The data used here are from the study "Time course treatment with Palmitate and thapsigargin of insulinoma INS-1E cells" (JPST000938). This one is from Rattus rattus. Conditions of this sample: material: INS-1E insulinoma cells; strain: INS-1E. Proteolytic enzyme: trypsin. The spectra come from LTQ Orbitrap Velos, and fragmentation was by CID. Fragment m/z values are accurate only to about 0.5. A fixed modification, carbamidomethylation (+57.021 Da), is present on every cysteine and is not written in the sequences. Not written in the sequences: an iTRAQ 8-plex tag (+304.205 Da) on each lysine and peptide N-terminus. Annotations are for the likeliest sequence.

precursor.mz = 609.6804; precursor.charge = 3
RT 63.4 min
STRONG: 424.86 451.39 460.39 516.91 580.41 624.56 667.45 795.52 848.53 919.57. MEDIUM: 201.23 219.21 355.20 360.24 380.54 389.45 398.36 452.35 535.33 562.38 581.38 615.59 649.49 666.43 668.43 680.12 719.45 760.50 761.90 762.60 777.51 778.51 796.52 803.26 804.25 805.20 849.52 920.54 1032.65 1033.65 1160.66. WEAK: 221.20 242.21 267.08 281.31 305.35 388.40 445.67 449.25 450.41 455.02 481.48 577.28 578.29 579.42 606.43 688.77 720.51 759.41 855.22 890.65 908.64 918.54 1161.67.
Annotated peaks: 451.39: y1, 580.41: y2, 667.45: y3, 795.52: y4, 398.36: y4++, 908.64: y5, 455.02: y5++, 535.33: b2, 606.43: b3, 719.45: b4, 848.53: b5, 424.86: b5++, 919.57: b6, 460.39: b6++, 1032.65: b7, 516.91: b7++, 1160.66: b8, 624.56: b9++, 562.38: y2-H2O, 649.49: y3-H2O, 777.51: y4-H2O, 778.51: y4-NH3, 481.48: y6-H2O++, 615.59: b9-H2O++, 680.12: b10-H2O++, 452.35: y1 iso1, 581.38: y2 iso1, 668.43: y3 iso1, 720.51: b4 iso1, 796.52: y4 iso1, 849.52: b5 iso1, 920.54: b6 iso1, 1033.65: b7 iso1, 1161.67: b8 iso1
Call: TEALEALQSEK
Chance of being right: 0.99
Other candidates: -
Mods: only the fixed ones; Chemical formula: C65[13C]14H135N19[15N]2O27; Calculated monoisotopic mass: 1826.0247 Da; Cleavages seen: 9 of 10; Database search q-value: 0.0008; From protein: Golgin subfamily A member 5 (Golga5, Q3ZU82); Residues: 317-327; Measured neutral mass: 1826.019 Da; Order not shown by the fragments: T1-E2